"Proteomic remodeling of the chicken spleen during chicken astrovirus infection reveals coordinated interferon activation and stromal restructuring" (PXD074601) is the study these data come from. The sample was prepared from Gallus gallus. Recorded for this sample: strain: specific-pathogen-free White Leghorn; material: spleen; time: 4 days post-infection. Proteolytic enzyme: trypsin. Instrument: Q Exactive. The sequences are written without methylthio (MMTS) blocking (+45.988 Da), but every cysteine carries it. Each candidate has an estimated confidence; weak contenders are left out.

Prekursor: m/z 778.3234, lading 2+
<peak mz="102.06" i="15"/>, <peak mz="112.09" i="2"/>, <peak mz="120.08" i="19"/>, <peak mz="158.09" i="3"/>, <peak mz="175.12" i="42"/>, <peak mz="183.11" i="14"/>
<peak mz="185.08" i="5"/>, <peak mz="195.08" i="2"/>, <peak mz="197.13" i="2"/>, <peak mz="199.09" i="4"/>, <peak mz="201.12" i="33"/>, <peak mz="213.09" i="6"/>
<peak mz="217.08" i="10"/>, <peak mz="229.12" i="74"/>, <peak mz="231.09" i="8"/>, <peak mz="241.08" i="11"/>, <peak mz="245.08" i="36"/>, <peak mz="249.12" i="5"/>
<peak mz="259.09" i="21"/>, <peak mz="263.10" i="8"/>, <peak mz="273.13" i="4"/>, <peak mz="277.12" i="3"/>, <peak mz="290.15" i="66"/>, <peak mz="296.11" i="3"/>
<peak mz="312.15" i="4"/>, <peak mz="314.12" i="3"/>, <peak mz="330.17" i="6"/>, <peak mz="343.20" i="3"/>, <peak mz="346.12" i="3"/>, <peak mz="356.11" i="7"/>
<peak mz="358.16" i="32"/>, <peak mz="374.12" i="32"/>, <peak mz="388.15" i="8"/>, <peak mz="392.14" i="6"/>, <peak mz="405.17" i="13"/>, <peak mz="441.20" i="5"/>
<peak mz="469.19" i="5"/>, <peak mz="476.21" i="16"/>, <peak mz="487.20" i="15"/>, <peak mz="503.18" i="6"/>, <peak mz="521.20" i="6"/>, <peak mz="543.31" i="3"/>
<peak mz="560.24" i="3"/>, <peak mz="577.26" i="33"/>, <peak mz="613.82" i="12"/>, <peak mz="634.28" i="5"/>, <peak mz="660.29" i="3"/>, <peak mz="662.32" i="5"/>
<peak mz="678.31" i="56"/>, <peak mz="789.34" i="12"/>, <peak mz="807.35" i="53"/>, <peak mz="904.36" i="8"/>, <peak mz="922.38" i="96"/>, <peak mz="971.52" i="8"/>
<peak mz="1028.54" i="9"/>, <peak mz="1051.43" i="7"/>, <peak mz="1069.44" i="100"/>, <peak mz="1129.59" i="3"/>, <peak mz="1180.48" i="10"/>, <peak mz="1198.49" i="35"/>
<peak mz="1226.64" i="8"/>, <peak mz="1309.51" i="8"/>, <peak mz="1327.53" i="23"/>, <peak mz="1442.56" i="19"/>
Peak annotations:
m/z 175.12: y1+
m/z 290.15: y2+
m/z 405.17: y3+
m/z 476.21: y4+
m/z 577.26: y5+
m/z 678.31: y6+
m/z 807.35: y7+
m/z 922.38: y8+
m/z 1069.44: y9+
m/z 1198.49: y10+
m/z 1327.53: y11+
m/z 1442.56: y12+
m/z 229.12: b2+
m/z 358.16: b3+
m/z 487.20: b4+
m/z 634.28: b5+
m/z 388.15: y3-NH3+
m/z 560.24: y5-NH3+
m/z 660.29: y6-H2O+
m/z 789.34: y7-H2O+
m/z 904.36: y8-H2O+
m/z 1051.43: y9-H2O+
m/z 1180.48: y10-H2O+
m/z 1309.51: y11-H2O+
m/z 469.19: b4-H2O+
m/z 201.12: a2+
m/z 330.17: a3+
m/z 217.08: DE-CO internal
m/z 241.08: EE-H2O internal
m/z 245.08: DE internal
m/z 259.09: EE internal
m/z 263.10: FD internal
m/z 277.12: EF internal
m/z 346.12: DET internal
m/z 356.11: DEE-H2O internal
m/z 374.12: DEE internal
m/z 392.14: EFD internal
m/z 102.06: immonium E
m/z 112.09: immonium R-NH3
m/z 120.08: immonium F
Peptide call: LDEEFDETTADDR (near certain, 99%)
PTMs: none | Formula: C63H94N16O30 | Matched intensity: 88% | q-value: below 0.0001 | Neutral mass: 1554.632 Da